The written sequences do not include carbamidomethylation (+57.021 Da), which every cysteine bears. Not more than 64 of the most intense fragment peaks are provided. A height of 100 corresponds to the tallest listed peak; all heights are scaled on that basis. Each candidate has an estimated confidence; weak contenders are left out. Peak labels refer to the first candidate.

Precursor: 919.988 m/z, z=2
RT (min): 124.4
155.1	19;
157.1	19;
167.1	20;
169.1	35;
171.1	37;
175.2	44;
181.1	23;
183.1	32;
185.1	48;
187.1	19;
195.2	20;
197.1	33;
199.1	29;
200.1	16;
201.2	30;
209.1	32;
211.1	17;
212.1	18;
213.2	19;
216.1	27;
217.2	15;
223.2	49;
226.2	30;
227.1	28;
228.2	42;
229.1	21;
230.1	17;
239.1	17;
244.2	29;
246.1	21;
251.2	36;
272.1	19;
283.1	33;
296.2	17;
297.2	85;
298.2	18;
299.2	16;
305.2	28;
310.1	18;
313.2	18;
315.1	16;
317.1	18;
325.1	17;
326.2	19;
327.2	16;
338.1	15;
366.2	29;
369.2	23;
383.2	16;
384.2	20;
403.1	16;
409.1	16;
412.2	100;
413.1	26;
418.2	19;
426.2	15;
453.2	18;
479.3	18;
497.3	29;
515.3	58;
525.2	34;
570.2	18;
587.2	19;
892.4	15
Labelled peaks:
* 305.2 = y3 +GTK
* 418.2 = y4 +L
* 515.3 = y5 +P
* 169.1 = b2 +(pyro)-QG
* 297.2 = b3 +Q
* 412.2 = b4 +D
* 525.2 = b5 +L
* 384.2 = a4
* 497.3 = a5
* 413.1 = b4 M+1
Putative peptide: (pyro)-QGQDLMVQVVKDPLGTK (prob. 99%)
Molecular formula: C80H135N21O26S
Monoisotopic mass: 1837.9608 Da
Share of listed intensity explained: 26%
Protein: Ribonuclease G (rng, P0A9J2)
Taxon: Escherichia coli
Measured neutral mass: 1837.961 Da
Residues whose order the peaks leave open: Q1-G2, M6-D12, G15-K17

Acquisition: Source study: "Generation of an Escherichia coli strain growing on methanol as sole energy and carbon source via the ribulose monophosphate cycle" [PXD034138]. This sample is of Escherichia coli origin. Sample conditions: material: cells. The digestion used trypsin. Recorded on Orbitrap Fusion Lumos. Expect fragment mass errors of up to 0.5 m/z.